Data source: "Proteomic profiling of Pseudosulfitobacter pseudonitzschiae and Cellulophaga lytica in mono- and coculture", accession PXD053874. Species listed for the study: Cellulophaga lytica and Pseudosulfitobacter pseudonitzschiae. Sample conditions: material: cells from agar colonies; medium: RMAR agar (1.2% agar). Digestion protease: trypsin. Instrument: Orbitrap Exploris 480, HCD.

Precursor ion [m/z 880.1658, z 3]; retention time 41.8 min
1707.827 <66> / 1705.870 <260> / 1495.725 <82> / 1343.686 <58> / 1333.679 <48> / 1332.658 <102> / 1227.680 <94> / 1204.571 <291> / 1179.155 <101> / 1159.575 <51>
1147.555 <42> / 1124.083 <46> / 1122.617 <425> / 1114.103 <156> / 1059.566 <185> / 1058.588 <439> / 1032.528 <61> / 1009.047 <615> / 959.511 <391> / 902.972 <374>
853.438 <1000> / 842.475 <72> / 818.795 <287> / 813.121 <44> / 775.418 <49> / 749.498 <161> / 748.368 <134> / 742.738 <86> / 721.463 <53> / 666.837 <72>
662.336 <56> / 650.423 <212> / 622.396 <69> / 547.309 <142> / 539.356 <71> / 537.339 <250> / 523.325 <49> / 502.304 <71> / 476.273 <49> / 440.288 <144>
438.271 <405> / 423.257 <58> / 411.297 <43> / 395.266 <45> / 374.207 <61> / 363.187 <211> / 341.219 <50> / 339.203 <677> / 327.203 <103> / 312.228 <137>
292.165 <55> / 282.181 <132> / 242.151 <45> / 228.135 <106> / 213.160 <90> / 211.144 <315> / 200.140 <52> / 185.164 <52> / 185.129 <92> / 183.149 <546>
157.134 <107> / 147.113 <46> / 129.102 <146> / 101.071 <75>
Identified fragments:
m/z 147.113: y1
m/z 363.187: y3
m/z 476.273: y4
m/z 547.309: y5
m/z 662.336: y6
m/z 775.418: y7
m/z 1032.528: y9
m/z 1147.555: y10
m/z 1204.571: y11
m/z 1332.658: y12
m/z 666.837: y12^2
m/z 1495.725: y13
m/z 748.368: y13^2
m/z 1705.870: y15
m/z 853.438: y15^2
m/z 902.972: y16^2
m/z 959.511: y17^2
m/z 1009.047: y18^2
m/z 1058.588: y19^2
m/z 1122.617: y20^2
m/z 1179.155: y21^2
m/z 1227.680: y22^2
m/z 818.795: y22^3
m/z 185.129: b2
m/z 282.181: b3
m/z 395.266: b4
m/z 523.325: b5
m/z 622.396: b6
m/z 721.463: b7
m/z 129.102: y1-H2O
m/z 1114.103: y20-NH3^2
m/z 157.134: a2
m/z 183.149: int(PI-CO)
m/z 185.164: int(VI-CO)
m/z 200.140: int(QV-CO)
m/z 211.144: int(PI)
m/z 213.160: int(VI)
m/z 228.135: int(QV)
m/z 242.151: int(IQ)
m/z 292.165: int(YK)
m/z 312.228: int(VVI)
m/z 327.203: int(QVV)
m/z 339.203: int(PIQ)
m/z 341.219: int(IQV)
m/z 374.207: int(PIY)
m/z 411.297: int(VVIV)
m/z 438.271: int(PIQV)
m/z 440.288: int(IQVV)
m/z 502.304: int(PIYK)
m/z 537.339: int(PIQVV)
m/z 650.423: int(PIQVVI)
m/z 101.071: imm. Q
Possible sequences: {"LAPIQVVIVPIYKGDEQLDAISEK": "99%"}
Molecular formula: C121H200N28O37 | Calculated monoisotopic mass: 2637.4629 Da | Precursor error: +4.8 ppm | Intensity explained: 91% | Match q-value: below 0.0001